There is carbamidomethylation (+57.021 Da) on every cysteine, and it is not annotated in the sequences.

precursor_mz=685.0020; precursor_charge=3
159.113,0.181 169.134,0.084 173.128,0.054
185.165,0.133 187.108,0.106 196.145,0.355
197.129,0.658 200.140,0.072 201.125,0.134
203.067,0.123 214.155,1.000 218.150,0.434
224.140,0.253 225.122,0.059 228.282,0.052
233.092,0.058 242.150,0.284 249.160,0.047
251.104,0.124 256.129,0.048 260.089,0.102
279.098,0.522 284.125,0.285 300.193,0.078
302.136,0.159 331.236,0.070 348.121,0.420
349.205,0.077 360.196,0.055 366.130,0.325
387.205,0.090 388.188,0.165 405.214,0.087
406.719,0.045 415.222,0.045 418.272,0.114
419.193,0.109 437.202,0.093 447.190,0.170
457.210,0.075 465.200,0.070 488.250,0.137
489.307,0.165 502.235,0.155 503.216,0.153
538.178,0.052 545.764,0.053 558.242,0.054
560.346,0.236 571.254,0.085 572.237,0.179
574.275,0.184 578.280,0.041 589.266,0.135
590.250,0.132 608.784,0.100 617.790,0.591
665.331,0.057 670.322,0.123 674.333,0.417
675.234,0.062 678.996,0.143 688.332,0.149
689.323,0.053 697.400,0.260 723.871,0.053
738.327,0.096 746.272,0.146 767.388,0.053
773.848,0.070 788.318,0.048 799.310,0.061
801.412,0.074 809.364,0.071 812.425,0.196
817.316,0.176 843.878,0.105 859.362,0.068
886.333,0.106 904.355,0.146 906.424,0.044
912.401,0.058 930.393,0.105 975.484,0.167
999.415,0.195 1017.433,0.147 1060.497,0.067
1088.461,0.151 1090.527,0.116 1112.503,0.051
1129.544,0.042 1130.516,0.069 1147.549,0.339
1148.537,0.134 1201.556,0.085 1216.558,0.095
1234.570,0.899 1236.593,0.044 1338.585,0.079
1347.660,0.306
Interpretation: QLYDSVISGDYDHAASIAK [almost certain]
PTMs: none; Monoisotopic mass: 2051.9800 Da; Error: +2.0 ppm; Explained intensity: 72%; Cleavages seen: 16 of 18; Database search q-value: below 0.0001; Species: Bombyx mori; Observed mass: 2051.984 Da
Peak labels: int. SV-28 (159.113) | int. SV (187.108) | y2-18 (200.140) | y2-17 (201.125) | int. DS (203.067) | a2 (214.155) | y2 (218.150) | b2-18 (224.140) | b2-17 (225.122) | b2 (242.150) | int. YD-28 (251.104) | int. SGD (260.089) | int. YD (279.098) | int. DSV-18 (284.125) | int. SVI (300.193) | int. DSV (302.136) | y3 (331.236) | int. YDS-18 (348.121) | y7^2 (349.205) | int. YDS (366.130) | b3-18 (387.205) | b3-17 (388.188) | b3 (405.214) | y8^2 (406.719) | int. DSVI (415.222) | y4 (418.272) | int. YDSV (465.200) | y9^2 (488.250) | y5 (489.307) | b4-18 (502.235) | b4-17 (503.216) | y10^2 (545.764) | y6 (560.346) | y11^2 (574.275) | b5-18 (589.266) | b5-17 (590.250) | y12-18^2 (608.784) | y12^2 (617.790) | y13-18^2 (665.331) | y13^2 (674.333) | parent-18^3 (678.996) | b6-18 (688.332) | b6-17 (689.323) | y7 (697.400) | y14^2 (723.871) | b13-18^2 (738.327) | y15^2 (767.388) | b14-18^2 (773.848) | b7-18 (801.412) | b15-18^2 (809.364) | y8 (812.425) | y17^2 (906.424) | y9 (975.484) | b10-18 (1060.497) | y10 (1090.527) | y11-18 (1129.544) | y11-17 (1130.516) | y11 (1147.549) | y12-18 (1216.558) | y12 (1234.570) | b12-18 (1338.585) | y13 (1347.660)

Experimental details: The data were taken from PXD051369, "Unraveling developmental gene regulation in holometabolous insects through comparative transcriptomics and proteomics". Sampled organism(s): Bombyx mori. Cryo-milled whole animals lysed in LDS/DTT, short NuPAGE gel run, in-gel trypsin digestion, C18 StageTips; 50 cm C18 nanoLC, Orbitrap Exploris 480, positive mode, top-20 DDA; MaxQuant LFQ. The sample: material: whole animal; time: pupa, day 3 post-pupation; stage: pupa. The protein sample was treated with trypsin for digestion. Run on Orbitrap Exploris 480, fragmented with HCD.